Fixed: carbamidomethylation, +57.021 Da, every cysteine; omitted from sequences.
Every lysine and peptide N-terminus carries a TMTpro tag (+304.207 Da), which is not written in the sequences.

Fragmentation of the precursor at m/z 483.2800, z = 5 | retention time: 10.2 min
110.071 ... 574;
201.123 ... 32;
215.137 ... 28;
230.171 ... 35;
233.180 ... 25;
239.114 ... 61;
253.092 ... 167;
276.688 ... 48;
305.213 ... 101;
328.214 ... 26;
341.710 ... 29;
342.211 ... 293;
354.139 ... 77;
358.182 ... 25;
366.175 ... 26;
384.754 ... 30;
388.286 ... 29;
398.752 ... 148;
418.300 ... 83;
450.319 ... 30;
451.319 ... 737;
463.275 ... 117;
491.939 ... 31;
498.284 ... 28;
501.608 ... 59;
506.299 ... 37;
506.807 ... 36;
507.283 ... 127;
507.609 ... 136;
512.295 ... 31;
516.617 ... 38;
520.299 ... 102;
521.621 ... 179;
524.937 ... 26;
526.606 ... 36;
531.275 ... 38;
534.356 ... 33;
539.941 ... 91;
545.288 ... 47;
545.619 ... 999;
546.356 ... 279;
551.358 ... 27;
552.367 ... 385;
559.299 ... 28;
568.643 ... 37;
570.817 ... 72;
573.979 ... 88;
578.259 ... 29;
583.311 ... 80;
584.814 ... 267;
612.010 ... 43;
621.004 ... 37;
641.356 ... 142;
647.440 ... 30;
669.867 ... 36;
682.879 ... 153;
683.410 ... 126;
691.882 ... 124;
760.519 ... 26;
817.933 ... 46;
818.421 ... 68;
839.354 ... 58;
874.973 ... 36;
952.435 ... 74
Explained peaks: 110.07 (H immonium) | 215.14 (internal LT) | 239.11 (internal TH) | 253.09 (internal HD) | 276.69 (y2++) | 305.21 (cleaved tag) | 342.21 (b3++) | 354.14 (internal THD) | 366.18 (internal HDI) | 398.75 (b4++) | 418.30 (b1) | 451.32 (y1) | 463.28 (b5++) | 506.81 (y6-H2O++) | 507.28 (b10+++) | 520.30 (b6++) | 534.36 (y2-H2O) | 545.62 (b11+++) | 546.36 (b2) | 552.37 (y2) | 583.31 (b12+++) | 584.81 (b7++) | 621.00 (b13+++) | 641.36 (b8++) | 647.44 (y3-H2O) | 682.88 (b9-H2O++) | 683.41 (b3) | 691.88 (b9++) | 760.52 (y4-H2O) | 817.93 (b11++)
Proposed peptide: LQHLENELTHDIITK
Match confidence: confident
PTMs: only the fixed ones
Theoretical neutral mass: 2411.3670 Da
Error: -1.4 ppm
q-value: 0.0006
Species: Homo sapiens
Order not fixed by the main ion series: none

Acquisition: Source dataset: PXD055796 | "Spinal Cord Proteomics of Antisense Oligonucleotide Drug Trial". The sample was prepared from Homo sapiens. Conditions of this sample: run type: fraction series; material: spinal cord tissue; extract: high-pH reversed-phase peptide fraction; fraction: 87. Protease used: trypsin. Spectra were recorded on Orbitrap Astral using HCD fragmentation.